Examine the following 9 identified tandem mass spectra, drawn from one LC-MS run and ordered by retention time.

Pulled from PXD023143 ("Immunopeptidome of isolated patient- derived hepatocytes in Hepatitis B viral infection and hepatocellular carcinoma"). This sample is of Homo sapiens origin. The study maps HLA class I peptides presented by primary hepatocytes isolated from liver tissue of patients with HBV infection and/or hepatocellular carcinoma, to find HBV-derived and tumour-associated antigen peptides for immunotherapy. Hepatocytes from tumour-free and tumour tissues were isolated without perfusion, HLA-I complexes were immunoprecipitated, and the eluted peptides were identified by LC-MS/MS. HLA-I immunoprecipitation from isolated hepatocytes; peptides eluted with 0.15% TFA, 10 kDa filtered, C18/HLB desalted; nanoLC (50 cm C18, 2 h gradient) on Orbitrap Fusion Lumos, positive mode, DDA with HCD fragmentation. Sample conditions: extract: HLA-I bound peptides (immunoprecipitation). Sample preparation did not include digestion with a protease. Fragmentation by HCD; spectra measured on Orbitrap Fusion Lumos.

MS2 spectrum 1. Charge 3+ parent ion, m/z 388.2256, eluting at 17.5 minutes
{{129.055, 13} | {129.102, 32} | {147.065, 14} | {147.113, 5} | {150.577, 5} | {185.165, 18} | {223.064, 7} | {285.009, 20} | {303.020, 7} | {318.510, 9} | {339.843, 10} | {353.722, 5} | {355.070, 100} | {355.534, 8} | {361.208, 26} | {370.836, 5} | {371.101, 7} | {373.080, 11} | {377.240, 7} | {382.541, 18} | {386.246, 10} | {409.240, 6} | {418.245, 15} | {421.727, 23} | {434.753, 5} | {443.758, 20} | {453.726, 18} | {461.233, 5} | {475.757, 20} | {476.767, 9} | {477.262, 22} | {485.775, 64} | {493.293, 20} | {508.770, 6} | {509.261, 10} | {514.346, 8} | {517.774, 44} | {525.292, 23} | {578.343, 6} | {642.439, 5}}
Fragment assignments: 147.113 -> y1 +K; 578.343 -> y4 +M(+15.99)RK; 353.722 -> y5^2+ +K; 418.245 -> y6^2+ +E; 475.757 -> y7^2+ +D; 525.292 -> y8^2+ +V; 129.102 -> y1-H2O; 514.346 -> y4-CH4SO; 642.439 -> y5-CH4SO; 386.246 -> y6-CH4SO^2+; 409.240 -> y6-H2O^2+; 443.758 -> y7-CH4SO^2+; 493.293 -> y8-CH4SO^2+; 185.165 -> a2
Sequence: IVDEKM(+15.99)RKK (confidence 90%)
Calculated mass: 1161.6540 Da

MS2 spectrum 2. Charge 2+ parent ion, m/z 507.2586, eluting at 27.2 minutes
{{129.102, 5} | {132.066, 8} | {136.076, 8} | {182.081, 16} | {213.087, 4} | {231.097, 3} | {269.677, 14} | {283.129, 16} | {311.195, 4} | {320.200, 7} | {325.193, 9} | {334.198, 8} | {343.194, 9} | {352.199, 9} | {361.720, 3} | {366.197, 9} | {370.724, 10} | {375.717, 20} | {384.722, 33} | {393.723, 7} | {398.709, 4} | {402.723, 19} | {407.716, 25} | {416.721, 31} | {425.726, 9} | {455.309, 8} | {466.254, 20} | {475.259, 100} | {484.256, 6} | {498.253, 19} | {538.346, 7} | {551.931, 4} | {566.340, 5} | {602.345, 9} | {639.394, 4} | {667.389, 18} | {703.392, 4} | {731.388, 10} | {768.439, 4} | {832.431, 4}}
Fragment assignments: 182.081 -> y1 +Y; 283.129 -> y2 +T; 455.309 -> b4; 602.345 -> b5 +M(+15.99); 731.388 -> b6 +E; 366.197 -> b6^2+; 832.431 -> b7 +T; 416.721 -> b7^2+; 538.346 -> b5-CH4SO; 667.389 -> b6-CH4SO; 768.439 -> b7-CH4SO; 407.716 -> b7-H2O^2+; 703.392 -> a6; 475.259 -> precursor-CH4SO^2+; 498.253 -> precursor-H2O^2+; 136.076 -> Y immonium
Sequence: RGKLM(+15.99)ETY (confidence 99%)
Calculated mass: 1012.5012 Da

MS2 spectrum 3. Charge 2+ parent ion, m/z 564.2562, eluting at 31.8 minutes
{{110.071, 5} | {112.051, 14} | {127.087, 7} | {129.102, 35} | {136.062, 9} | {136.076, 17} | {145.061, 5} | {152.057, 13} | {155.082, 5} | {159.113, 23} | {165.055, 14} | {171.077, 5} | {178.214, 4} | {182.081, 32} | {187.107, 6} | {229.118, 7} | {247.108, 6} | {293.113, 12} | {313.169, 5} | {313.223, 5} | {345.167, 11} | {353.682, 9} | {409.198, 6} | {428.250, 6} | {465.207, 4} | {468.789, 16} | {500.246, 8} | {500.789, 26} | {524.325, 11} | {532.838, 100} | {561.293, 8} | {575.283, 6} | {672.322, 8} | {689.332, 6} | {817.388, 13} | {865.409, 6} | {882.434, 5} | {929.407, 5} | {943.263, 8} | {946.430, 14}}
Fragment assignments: 182.081 -> y1 +Y; 313.223 -> b3 +KLA; 428.250 -> b4 +D; 575.283 -> b5 +M(+15.99); 689.332 -> b6 +N; 345.167 -> b6^2+; 817.388 -> b7 +Q; 409.198 -> b7^2+; 946.430 -> b8 +E; 293.113 -> y2-H2O; 882.434 -> b8-CH4SO; 929.407 -> b8-NH3; 465.207 -> b8-NH3^2+; 136.076 -> Y immonium
Sequence: KLADM(+15.99)NQEY (confidence 99%)
Calculated mass: 1126.4965 Da

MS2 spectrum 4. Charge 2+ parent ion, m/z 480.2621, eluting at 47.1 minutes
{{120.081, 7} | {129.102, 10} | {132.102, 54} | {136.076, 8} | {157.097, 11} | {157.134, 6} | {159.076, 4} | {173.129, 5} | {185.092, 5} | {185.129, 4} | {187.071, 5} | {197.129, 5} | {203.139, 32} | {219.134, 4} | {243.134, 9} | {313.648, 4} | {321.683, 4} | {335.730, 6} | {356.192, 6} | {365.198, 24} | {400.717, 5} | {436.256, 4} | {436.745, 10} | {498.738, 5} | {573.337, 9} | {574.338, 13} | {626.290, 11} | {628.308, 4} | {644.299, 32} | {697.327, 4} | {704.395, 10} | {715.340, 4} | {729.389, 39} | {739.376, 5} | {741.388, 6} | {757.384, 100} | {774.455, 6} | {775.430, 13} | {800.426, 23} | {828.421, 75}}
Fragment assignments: 132.102 -> y1 +L; 203.139 -> y2 +A; 775.430 -> y7; 436.745 -> y8^2+ +P; 185.092 -> b2 +SP; 644.299 -> b6; 757.384 -> b7 +L; 828.421 -> b8 +A; 185.129 -> y2-H2O; 626.290 -> b6-H2O; 313.648 -> b6-H2O^2+; 739.376 -> b7-H2O; 157.097 -> a2; 729.389 -> a7; 800.426 -> a8
Sequence: SPRESSLAL (confidence 99%)
Calculated mass: 958.5084 Da

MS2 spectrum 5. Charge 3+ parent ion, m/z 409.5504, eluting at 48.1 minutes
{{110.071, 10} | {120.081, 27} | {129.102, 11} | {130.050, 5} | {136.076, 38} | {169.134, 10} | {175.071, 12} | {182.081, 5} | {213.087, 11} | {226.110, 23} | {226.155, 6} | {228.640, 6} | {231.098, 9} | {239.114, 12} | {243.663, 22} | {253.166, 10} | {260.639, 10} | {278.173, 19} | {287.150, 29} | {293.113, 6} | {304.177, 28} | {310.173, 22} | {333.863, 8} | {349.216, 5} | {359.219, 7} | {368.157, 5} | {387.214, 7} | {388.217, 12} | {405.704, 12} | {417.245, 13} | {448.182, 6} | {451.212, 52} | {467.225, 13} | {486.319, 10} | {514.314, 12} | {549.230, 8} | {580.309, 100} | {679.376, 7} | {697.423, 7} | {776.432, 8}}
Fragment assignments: 182.081 -> y1 +Y; 467.225 -> y3 +RE; 580.309 -> y4 +L; 679.376 -> y5 +V; 776.432 -> y6 +P; 304.177 -> b2 +FR; 451.212 -> b3 +M(+15.99); 226.110 -> b3^2+; 293.113 -> y2-H2O; 287.150 -> b2-NH3; 387.214 -> b3-CH4SO; 388.217 -> precursor-CH4SO^3+; 120.081 -> F immonium; 136.076 -> Y immonium
Sequence: FRM(+15.99)PVLREY (confidence 99%)
Calculated mass: 1225.6278 Da

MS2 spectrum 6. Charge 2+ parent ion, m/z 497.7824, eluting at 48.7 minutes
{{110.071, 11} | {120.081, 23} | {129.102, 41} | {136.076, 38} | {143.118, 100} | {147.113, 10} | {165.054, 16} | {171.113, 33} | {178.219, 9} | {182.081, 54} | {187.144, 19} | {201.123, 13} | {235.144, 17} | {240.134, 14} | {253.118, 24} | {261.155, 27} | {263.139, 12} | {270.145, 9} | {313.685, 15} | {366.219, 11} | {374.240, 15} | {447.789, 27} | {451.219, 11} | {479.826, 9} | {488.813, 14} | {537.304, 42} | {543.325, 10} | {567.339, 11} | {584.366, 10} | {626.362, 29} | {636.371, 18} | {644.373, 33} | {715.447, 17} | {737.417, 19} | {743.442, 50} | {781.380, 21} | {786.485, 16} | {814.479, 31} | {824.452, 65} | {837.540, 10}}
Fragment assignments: 147.113 -> y1 +K; 261.155 -> y2 +N; 374.240 -> y3 +L; 537.304 -> y4 +Y; 636.371 -> y5 +V; 737.417 -> y6 +T; 824.452 -> y7 +S; 171.113 -> b2 +GL; 129.102 -> y1-H2O; 240.134 -> b3-H2O; 143.118 -> a2; 451.219 -> int STVY; 136.076 -> Y immonium
Sequence: GLSTVYLNK (confidence 99%)
Calculated mass: 993.5495 Da

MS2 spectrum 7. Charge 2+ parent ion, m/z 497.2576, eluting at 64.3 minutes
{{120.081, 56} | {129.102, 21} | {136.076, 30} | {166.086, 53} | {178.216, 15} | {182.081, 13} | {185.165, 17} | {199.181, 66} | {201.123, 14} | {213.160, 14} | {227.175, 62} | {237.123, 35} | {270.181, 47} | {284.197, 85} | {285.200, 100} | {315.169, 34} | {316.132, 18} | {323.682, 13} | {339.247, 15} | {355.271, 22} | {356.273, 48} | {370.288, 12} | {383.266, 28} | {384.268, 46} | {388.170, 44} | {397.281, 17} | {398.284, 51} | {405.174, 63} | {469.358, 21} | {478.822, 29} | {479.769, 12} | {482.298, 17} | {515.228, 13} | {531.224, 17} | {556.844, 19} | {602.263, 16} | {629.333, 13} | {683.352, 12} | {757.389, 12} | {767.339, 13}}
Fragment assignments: 166.086 -> y1 +F; 237.123 -> y2 +A; 767.339 -> y7; 227.175 -> b2 +IL; 482.298 -> b5 +SPA; 629.333 -> b6 +M(+15.99); 757.389 -> b7 +Q; 199.181 -> a2; 316.132 -> int PAM(+15.99); 515.228 -> int PAM(+15.99)QA; 120.081 -> F immonium
Sequence: ILSPAM(+15.99)QAF (confidence 99%)
Calculated mass: 992.5001 Da

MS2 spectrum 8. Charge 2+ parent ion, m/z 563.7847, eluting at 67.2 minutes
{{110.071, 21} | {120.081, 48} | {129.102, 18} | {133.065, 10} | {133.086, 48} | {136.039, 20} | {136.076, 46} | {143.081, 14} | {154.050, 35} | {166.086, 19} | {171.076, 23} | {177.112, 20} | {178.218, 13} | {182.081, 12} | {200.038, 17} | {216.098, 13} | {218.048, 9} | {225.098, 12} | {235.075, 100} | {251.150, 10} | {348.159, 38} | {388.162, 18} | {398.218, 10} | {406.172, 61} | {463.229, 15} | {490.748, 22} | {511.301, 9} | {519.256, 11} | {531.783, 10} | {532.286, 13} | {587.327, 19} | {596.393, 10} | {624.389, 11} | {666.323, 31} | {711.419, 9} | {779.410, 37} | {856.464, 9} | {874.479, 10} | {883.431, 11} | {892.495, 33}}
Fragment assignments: 182.081 -> y1 +Y; 406.172 -> y3 +HS; 519.256 -> y4 +I; 666.323 -> y5 +F; 779.410 -> y6 +I; 892.495 -> y7 +I; 235.075 -> b2 +SM(+15.99); 348.159 -> b3 +I; 388.162 -> y3-H2O; 874.479 -> y7-H2O; 171.076 -> b2-CH4SO; 531.783 -> precursor-CH4SO^2+; 225.098 -> int HS; 251.150 -> int IH; 398.218 -> int FIH; 511.301 -> int IFIH; 110.071 -> H immonium; 120.081 -> F immonium; 136.076 -> Y immonium; 532.286 -> precursor-CH4SO^2+ isotope
Sequence: SM(+15.99)IIFIHSY (confidence 99%)
Calculated mass: 1125.5529 Da

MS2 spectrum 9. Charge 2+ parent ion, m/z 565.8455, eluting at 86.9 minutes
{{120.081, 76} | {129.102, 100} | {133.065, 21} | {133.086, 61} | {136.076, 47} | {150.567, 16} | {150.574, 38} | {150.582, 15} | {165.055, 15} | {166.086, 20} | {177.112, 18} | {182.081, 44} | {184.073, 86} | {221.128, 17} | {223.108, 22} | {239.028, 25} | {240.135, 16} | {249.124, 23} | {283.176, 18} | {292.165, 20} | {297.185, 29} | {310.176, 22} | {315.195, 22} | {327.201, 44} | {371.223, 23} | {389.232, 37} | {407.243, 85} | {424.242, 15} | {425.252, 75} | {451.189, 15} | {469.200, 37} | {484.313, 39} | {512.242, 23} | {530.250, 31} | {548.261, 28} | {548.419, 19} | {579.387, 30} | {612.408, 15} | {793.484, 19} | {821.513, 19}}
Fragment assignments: 182.081 -> y1 +Y; 310.176 -> y2 +K; 793.484 -> y6; 579.387 -> b5; 821.513 -> b7 +LE; 292.165 -> y2-H2O; 136.076 -> Y immonium
Sequence: (-17.03)-QIIKLLEKY (confidence 90%)
Calculated mass: 1129.6747 Da